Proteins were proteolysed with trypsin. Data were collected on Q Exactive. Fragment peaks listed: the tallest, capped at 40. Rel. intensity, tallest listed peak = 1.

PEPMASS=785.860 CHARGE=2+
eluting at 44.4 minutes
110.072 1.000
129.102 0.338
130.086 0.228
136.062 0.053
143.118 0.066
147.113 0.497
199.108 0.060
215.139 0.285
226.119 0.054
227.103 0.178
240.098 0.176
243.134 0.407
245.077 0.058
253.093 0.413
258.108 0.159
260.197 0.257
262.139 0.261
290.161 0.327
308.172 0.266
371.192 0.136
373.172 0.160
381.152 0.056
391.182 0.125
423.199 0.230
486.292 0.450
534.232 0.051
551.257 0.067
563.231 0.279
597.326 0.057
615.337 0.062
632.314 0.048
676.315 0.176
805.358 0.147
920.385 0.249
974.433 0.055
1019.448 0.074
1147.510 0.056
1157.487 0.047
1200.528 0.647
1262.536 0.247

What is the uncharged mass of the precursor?
Neutral mass = 2 × (m/z − 1.00728) = 1569.705 Da.

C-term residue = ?
Lysine, i.e. K.

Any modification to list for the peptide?
Modifications to report: none.

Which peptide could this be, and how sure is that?
IEQPEDEDEPEIK
ID confidence: 0.99

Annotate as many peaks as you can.
y10+ 1200.528 | y1+ 147.113 | y4+ 486.292 | b2+ 243.134 | y1-H2O+ 129.102 | a2+ 215.139 | y2+ 260.197 | y1-NH3+ 130.086 | b3+ 371.192 | y5+ 615.337 | y5-H2O+ 597.326 | y8+ 974.433

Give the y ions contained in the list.
y1, y2, y4, y5, y8 and y10.

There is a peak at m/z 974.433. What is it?
The peak at m/z 974.433 is y8+: the last 8 residues (DEDEPEIK), charge 1+.

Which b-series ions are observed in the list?
b2 and b3.

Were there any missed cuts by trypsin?
Zero missed sites.